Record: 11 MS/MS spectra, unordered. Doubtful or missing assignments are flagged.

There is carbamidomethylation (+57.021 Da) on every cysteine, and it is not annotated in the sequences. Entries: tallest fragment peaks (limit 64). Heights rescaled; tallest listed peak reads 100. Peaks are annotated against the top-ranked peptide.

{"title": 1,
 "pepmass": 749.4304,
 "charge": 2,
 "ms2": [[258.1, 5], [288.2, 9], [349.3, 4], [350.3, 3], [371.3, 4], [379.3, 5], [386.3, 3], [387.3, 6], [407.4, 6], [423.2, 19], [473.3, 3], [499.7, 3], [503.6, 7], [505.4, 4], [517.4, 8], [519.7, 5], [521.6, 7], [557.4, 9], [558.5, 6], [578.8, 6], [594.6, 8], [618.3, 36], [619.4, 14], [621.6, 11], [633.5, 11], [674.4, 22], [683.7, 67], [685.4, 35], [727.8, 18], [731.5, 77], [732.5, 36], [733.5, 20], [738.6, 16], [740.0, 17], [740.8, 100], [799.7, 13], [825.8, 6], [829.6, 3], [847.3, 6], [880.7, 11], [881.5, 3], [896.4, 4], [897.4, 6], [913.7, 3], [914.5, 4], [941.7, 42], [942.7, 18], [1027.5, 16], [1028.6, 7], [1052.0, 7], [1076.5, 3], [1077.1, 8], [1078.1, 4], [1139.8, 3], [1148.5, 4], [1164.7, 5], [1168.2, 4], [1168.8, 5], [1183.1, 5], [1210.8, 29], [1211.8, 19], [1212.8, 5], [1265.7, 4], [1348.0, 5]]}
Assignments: no ion series assigned
Peptide: unidentified
Precursor neutral mass: 1496.846 Da

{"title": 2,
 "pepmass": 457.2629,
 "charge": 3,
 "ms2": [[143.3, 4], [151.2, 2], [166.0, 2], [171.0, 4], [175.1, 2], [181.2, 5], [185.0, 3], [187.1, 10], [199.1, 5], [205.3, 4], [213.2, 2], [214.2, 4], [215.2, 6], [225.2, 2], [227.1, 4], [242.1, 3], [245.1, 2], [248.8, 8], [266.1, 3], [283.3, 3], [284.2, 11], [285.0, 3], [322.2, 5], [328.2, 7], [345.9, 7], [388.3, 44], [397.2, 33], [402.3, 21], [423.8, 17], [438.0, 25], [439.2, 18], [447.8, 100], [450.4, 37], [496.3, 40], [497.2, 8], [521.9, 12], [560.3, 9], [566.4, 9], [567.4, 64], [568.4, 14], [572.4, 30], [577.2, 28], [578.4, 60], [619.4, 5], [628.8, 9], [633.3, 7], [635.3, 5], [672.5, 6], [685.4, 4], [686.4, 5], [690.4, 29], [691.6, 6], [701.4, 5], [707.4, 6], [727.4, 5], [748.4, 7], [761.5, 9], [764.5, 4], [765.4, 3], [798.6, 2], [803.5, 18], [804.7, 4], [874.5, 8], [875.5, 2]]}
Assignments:
mz,ion
151.2,y1 +K[+4.0251]
266.1,y2 +D
397.2,y3 +M
496.3,y4 +V
248.8,y4²⁺
567.4,y5 +A
284.2,y5²⁺
572.4,y10²⁺
628.8,y11²⁺ +I
227.1,b2 +LI
633.3,b5 +R[+6.0201]DE
690.4,b6 +G
345.9,b6²⁺
803.5,b7 +L
402.3,b7²⁺
874.5,b8 +A
438.0,b8²⁺
497.2,y4 M+1
568.4,y5 M+1
691.6,b6 M+1
804.7,b7 M+1
875.5,b8 M+1
Peptide: LIR[+6.0201]DEGLAVMDK[+4.0251] [0.99]
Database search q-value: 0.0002
Organism: Homo sapiens
Precursor neutral mass: 1368.767 Da
Residues the ladder does not order: R3-E5

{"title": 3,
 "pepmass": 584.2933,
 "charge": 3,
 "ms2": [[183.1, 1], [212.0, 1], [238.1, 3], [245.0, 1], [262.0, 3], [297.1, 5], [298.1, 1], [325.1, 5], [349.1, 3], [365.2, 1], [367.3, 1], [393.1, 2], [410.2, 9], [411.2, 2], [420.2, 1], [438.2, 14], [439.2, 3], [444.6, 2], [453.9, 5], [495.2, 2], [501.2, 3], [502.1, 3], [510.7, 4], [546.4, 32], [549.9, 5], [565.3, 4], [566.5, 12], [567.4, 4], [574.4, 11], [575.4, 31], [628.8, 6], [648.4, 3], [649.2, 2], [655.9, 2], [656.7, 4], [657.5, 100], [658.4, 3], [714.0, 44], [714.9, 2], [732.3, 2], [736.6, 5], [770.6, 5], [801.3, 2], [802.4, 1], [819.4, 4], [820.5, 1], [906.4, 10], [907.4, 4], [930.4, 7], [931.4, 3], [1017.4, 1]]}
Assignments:
mz,ion
501.2,y9²⁺
549.9,y10²⁺ +P
628.8,y12²⁺ +AS
657.5,y13²⁺ +G
714.0,y14²⁺ +L
770.6,y15²⁺ +I
546.4,y16³⁺ +P
325.1,b4
438.2,b5 +L
566.5,b7 +GA
736.6,b16²⁺
262.0,y2-H2O
410.2,a5
439.2,b5 M+1
567.4,b7 M+1
Peptide: GGPILGASPHHSSSGEEK[+4.0251] [0.99]
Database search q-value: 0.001
Organism: Homo sapiens
Precursor neutral mass: 1749.858 Da
Residues the ladder does not order: H10-E16, E17-K18

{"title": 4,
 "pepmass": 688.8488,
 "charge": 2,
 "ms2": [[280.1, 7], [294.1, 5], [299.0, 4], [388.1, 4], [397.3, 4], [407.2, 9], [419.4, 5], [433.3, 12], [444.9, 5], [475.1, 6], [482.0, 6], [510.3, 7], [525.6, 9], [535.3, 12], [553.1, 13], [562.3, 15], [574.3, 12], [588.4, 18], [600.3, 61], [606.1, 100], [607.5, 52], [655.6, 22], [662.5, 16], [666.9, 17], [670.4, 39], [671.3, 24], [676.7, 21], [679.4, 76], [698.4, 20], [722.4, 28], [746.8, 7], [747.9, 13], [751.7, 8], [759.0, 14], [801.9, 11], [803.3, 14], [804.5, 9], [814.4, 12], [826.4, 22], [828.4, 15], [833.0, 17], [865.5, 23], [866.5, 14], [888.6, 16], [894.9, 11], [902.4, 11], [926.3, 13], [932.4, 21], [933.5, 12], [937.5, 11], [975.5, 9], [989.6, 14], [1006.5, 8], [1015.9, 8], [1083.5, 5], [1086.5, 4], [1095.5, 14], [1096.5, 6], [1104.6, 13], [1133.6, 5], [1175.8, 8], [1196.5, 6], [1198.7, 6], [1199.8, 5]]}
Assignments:
mz,ion
294.1,y2 +LR[+6.0201]
407.2,y3 +L
535.3,y4 +Q
698.4,y5 +Y
826.4,y6 +Q
989.6,y7 +Y
1104.6,y8 +D
1175.8,y9 +A
588.4,y9²⁺
388.1,b4
1083.5,b9
1196.5,b10 +L
1086.5,y8-H2O
Peptide: SNADYQYQLLR[+6.0201] [0.99]
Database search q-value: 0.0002
Organism: Homo sapiens
Precursor neutral mass: 1375.683 Da
Residues the ladder does not order: S1-N2

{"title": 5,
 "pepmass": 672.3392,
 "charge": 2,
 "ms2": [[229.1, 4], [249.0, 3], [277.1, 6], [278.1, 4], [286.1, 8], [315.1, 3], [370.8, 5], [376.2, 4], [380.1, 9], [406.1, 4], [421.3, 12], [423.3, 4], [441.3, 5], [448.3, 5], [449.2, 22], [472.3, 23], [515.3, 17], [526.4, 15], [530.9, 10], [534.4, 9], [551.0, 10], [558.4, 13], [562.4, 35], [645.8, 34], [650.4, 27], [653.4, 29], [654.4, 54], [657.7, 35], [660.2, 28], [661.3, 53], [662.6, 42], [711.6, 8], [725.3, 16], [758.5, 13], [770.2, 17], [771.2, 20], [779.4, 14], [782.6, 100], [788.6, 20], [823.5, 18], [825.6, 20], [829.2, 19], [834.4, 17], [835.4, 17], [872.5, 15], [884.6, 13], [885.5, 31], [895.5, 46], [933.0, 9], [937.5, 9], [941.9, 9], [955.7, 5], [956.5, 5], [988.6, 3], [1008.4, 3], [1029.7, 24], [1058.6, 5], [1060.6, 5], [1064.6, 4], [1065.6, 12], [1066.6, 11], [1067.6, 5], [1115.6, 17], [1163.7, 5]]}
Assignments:
mz,ion
472.3,y3 +YQR[+6.0201]
782.6,y5 +YF
895.5,y6 +I
448.3,y6²⁺
1058.6,y7 +Y
1115.6,y8 +G
558.4,y8²⁺
229.1,b2 +DL
286.1,b3 +G
449.2,b4 +Y
562.4,b5 +I
725.3,b6 +Y
872.5,b7 +F
1163.7,b9 +YQ
421.3,a4
534.4,a5
Peptide: DLGYIYFYQR[+6.0201] [0.99]
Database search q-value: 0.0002
Organism: Homo sapiens
Precursor neutral mass: 1342.664 Da
Residues the ladder does not order: D1-L2, Y8-Q9

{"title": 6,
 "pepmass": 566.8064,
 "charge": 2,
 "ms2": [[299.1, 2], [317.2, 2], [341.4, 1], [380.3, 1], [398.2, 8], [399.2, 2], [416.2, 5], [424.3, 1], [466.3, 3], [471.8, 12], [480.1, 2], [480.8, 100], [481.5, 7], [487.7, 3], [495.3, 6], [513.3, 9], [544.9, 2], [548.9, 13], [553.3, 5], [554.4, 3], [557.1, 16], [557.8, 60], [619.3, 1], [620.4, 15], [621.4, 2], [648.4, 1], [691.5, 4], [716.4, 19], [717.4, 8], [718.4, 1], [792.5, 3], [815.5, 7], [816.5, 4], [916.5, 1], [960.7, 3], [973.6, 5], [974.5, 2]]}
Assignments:
mz,ion
466.3,y4
620.4,y6 +PG
691.5,y7 +A
792.5,y8 +T
960.7,y10 +PA
480.8,y10²⁺
513.3,b6
471.8,y10-H2O²⁺
424.3,b5-H2O
495.3,b6-H2O
557.8,precursor-H2O²⁺
621.4,y6 M+1
Peptide: ATPATAPGTSPR[+6.0201] [0.85] or none of these [0.15]
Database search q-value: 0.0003
Organism: Homo sapiens
Precursor neutral mass: 1131.598 Da
Residues the ladder does not order: A1-T2, P3-A4, P7-G8, T9-R12

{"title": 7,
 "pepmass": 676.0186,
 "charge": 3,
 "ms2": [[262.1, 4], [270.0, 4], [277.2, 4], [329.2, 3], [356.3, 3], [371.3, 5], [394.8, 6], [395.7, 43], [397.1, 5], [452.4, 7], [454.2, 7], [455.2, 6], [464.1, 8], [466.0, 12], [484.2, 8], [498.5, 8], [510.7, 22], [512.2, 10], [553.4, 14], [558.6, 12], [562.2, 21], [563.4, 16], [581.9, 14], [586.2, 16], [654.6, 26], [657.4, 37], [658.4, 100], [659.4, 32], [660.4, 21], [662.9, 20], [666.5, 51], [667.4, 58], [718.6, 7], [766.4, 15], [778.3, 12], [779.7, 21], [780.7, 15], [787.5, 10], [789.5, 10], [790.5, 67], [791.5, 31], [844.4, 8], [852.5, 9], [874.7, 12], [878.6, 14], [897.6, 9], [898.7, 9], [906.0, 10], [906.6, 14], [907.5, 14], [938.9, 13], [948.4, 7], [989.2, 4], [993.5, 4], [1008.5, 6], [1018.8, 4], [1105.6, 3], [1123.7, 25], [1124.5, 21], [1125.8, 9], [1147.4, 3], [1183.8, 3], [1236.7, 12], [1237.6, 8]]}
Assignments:
mz,ion
262.1,y5²⁺
790.5,y8 +PAV
395.7,y8²⁺
452.4,y9²⁺ +L
1018.8,y10 +D
657.4,b6
1008.5,b9 +FGF
1123.7,b10 +D
562.2,b10²⁺
1236.7,b11 +L
667.4,b12²⁺ +P
852.5,b16²⁺
938.9,b18²⁺ +AT
898.7,y17-H2O²⁺
844.4,b8-NH3
1105.6,b10-H2O
553.4,b10-H2O²⁺
658.4,b12-H2O²⁺
791.5,y8 M+1
1124.5,b10 M+1
1237.6,b11 M+1
Peptide: LVSQDNFGFDLPAVEAATK[+4.0251] [0.90]
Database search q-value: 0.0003
Organism: Homo sapiens
Precursor neutral mass: 2025.034 Da
Residues the ladder does not order: L1-N6, F7-F9, A13-V14, E15-A16, A17-T18

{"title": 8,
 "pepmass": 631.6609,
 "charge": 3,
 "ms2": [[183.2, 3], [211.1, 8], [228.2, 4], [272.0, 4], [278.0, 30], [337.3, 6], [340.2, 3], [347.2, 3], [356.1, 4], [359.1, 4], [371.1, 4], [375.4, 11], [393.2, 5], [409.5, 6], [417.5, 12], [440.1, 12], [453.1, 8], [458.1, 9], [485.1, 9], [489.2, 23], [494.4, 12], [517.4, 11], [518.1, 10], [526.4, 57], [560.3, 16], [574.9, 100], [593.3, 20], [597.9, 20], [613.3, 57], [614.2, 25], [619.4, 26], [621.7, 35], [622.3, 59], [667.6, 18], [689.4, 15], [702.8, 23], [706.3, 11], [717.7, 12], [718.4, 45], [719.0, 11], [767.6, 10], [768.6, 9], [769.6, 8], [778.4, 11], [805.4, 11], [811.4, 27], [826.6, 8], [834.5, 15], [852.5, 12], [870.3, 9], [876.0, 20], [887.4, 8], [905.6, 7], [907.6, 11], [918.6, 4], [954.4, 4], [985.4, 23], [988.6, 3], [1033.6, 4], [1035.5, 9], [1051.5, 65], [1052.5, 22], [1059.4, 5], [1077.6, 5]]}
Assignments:
mz,ion
489.2,y5
689.4,y7 +EA
905.6,y9 +SE
453.1,y9²⁺
718.4,y14²⁺
811.4,y16²⁺ +SV
876.0,y17²⁺ +E
272.0,b3 +AAE
359.1,b4 +S
458.1,b5 +V
988.6,b10
667.6,b13²⁺ +SEE
702.8,b14²⁺ +A
887.4,y9-H2O
560.3,y6 or y11²⁺
Peptide: AAESVSK[+4.0251]PDVSEEAPGPSK[+4.0251] [0.99]
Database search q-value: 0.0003
Organism: Homo sapiens
Precursor neutral mass: 1891.961 Da
Residues the ladder does not order: S6-V10, S11-E12, P15-K19

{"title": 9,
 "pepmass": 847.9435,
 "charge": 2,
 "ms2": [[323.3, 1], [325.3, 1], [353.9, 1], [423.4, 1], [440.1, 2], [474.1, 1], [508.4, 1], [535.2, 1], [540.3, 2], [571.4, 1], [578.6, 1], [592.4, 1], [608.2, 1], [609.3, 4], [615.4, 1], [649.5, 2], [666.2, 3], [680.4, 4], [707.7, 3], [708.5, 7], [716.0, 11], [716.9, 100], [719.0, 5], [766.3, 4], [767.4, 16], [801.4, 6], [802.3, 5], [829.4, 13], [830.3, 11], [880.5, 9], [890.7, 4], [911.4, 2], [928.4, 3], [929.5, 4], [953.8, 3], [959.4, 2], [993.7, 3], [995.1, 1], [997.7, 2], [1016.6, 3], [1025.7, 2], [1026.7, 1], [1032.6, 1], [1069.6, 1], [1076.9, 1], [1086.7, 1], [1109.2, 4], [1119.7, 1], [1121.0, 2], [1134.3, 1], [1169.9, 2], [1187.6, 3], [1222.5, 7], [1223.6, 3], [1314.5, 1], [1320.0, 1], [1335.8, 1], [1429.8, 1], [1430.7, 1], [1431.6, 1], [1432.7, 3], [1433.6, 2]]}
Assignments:
mz,ion
609.3,y5
680.4,y6 +A
767.4,y7 +S
880.5,y8 +L
993.7,y9 +L
1222.5,y11 +ND
1432.7,y13 +PL
716.9,y13²⁺
928.4,b8
1187.6,b11 +SAT
911.4,b8-NH3
1223.6,y11 M+1
1433.6,y13 M+1
Peptide: DFPLNDLLSATELDK[+4.0251] [0.99]
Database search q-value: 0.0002
Organism: Homo sapiens
Precursor neutral mass: 1693.872 Da
Residues the ladder does not order: D1-F2, P3-L4, N5-D6, E12-K15

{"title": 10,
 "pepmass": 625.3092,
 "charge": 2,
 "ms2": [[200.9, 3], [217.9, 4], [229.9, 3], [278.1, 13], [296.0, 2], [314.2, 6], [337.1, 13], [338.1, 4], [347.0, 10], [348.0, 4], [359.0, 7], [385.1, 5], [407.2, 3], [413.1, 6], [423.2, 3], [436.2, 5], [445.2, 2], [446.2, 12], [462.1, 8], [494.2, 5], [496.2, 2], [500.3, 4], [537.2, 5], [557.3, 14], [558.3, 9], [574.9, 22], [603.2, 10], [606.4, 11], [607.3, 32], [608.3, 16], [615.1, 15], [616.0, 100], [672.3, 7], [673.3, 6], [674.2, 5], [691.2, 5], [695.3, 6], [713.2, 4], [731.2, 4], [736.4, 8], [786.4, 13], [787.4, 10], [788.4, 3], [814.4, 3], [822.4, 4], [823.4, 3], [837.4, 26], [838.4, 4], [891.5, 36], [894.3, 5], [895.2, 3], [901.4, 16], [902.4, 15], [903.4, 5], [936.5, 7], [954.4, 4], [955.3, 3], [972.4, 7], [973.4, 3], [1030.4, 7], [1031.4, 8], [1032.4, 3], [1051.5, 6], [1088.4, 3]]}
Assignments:
mz,ion
278.1,y2 +PR[+6.0201]
407.2,y3 +E
494.2,y4 +S
608.3,y5 +N
736.4,y6 +Q
837.4,y7 +T
936.5,y8 +V
574.9,y10²⁺ +PD
314.2,b3 +TPD
413.1,b4 +V
972.4,b9
496.2,b5-H2O
954.4,b9-H2O
385.1,a4
616.0,precursor-H2O²⁺
838.4,y7 M+1
973.4,b9 M+1
Peptide: TPDVTQNSEPR[+6.0201] [0.99]
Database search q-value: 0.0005
Organism: Homo sapiens
Precursor neutral mass: 1248.604 Da
Residues the ladder does not order: P2-D3, P10-R11

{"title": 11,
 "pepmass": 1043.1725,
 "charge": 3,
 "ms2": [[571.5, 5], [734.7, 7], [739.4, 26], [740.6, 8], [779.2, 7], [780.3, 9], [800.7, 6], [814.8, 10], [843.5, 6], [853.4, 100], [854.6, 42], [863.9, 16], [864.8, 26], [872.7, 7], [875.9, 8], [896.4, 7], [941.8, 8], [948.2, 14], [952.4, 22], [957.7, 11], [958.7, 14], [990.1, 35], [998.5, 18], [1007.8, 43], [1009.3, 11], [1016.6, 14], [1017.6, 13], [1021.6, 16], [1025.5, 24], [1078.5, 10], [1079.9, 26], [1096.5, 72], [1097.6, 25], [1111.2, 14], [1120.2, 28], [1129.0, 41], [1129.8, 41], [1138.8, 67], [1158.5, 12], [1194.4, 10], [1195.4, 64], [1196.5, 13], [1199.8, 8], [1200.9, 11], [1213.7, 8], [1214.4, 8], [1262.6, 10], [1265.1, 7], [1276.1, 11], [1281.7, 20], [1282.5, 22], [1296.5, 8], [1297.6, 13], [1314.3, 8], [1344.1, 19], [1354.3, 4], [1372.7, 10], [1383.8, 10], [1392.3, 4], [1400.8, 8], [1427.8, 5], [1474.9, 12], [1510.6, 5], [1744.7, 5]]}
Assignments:
mz,ion
739.4,y6
853.4,y7 +N
952.4,y8 +V
1096.5,y10 +GS
1282.5,y12 +SV
1383.8,y13 +T
1372.7,b14
780.3,b16²⁺ +EG
1744.7,b18 +SV
872.7,b18²⁺
1016.6,b21²⁺ +TSV
1400.8,b29²⁺
1078.5,y10-H2O
863.9,b18-H2O²⁺
1129.0,b24-H2O²⁺
1195.4,b25²⁺ or y11
740.6,y6 M+1
854.6,y7 M+1
1097.6,y10 M+1
Peptide: TEQGGAHFSVSSLAEGSVTSVGSVNPAENFR[+6.0201] [0.90]
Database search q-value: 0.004
Organism: Homo sapiens
Precursor neutral mass: 3126.496 Da
Residues the ladder does not order: T1-A14, E15-G16, S17-V18, S20-V21, G22-S23, P26-N29, F30-R31

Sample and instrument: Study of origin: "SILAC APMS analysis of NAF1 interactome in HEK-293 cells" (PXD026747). Material from Homo sapiens was analysed. The peptides come from proteins digested with trypsin. The peptides were measured on LTQ Orbitrap Elite. Fragment masses are of low resolution, good to about 0.5 m/z.